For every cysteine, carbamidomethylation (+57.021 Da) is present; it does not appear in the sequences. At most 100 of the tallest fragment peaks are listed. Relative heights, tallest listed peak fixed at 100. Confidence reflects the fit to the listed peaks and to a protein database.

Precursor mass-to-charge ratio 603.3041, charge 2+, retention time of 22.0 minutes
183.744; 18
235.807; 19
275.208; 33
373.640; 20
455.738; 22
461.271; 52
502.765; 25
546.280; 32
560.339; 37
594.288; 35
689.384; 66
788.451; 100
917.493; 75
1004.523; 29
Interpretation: GGSSEVEVGEKK
Estimated probability: 99%
Formula: C49H84N14O21 | Theoretical neutral mass: 1204.5935 Da | Share of listed intensity explained: 80% | Cleavages seen: 8 of 11 | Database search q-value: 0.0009 | Organism: Chaetomium thermophilum | Residues whose order the peaks leave open: G9-E10
Ions assigned:
275.208,y2+
461.271,y4+
560.339,y5+
689.384,y6+
788.451,y7+
917.493,y8+
1004.523,y9+
502.765,y9++
546.280,y10++

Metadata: The specimen is from Thermochaetoides thermophila. Sample conditions: material: purified mitochondrial complex I. Enzyme used for proteolysis: trypsin. For these measurements the instrument was Orbitrap Fusion Lumos and fragmentation was done by HCD.